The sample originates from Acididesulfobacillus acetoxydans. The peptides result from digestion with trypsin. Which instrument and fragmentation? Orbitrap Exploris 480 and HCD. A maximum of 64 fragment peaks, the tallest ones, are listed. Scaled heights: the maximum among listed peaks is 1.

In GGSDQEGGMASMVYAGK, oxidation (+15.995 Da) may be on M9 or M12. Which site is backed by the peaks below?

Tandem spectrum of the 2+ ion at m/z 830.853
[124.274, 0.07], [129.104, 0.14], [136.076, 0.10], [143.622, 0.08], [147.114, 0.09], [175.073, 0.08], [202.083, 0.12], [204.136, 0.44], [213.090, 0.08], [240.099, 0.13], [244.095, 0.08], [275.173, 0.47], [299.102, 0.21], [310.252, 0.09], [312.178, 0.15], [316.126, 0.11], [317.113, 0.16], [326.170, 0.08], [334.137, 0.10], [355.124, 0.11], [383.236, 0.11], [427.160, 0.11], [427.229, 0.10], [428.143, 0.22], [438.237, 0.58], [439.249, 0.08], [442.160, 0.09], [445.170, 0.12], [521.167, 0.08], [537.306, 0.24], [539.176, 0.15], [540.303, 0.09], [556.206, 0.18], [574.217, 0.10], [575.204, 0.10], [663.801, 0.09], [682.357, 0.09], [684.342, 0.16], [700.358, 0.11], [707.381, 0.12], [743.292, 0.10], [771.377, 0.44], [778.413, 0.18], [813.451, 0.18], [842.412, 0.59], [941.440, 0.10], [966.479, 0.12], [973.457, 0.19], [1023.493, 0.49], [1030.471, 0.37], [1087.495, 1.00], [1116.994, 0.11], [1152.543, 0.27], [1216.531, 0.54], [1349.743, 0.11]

The modification must be on M12, not on M9, to fit y6 at 684.342, y7 at 771.377 and y8 at 842.412. M12 bears the modification, and the peptide is GGSDQEGGMASM[Oxidation]VYAGK.

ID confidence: near certain
Annotated peaks: y1-H2O (129.10); imm. Y (136.08); y1 (147.11); b3 (202.08); y2 (204.14); int(DQ) (244.10); y3 (275.17); b4-H2O (299.10); b4 (317.11); b5-H2O (427.16); b5-NH3 (428.14); y4 (438.24); b5 (445.17); y5 (537.31); b6-H2O (556.21); b6 (574.22); y13-H2O^2+ (663.80); y6 (684.34); y7 (771.38); y8-CH4SO (778.41); y8 (842.41); y10-CH4SO (966.48); y9 (973.46); y11-CH4SO (1023.49); y10 (1030.47); y11 (1087.50); y12-CH4SO (1152.54); y12 (1216.53)